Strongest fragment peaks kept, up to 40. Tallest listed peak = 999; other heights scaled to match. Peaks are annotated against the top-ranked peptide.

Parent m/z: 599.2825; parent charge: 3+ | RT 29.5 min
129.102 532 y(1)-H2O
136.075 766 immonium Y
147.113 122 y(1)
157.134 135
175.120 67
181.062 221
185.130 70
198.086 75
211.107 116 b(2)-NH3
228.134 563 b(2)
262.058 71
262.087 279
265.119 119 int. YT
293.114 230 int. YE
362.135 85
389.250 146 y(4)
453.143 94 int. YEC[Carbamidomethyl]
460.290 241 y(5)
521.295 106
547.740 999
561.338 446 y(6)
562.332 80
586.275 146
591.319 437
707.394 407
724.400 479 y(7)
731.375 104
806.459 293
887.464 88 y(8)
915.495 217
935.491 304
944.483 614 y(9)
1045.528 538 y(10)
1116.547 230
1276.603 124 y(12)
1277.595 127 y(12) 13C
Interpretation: VQYEC[Carbamidomethyl]ATGYYTAGGKK
Confidence in the match: 0.99
Modified residues: carbamidomethylation on C5
Molecular formula: C79H118N20O26S
Bond coverage: 10 of 15
Protein's organism: Homo sapiens

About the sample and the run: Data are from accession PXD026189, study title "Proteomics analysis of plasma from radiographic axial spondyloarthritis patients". The sample is from Homo sapiens. Sample conditions: material: depleted plasma; treatment: adalimumab; clinical group: axial spondyloarthritis, non-responder. The protein sample was treated with trypsin for digestion. Instrument used: Q Exactive HF.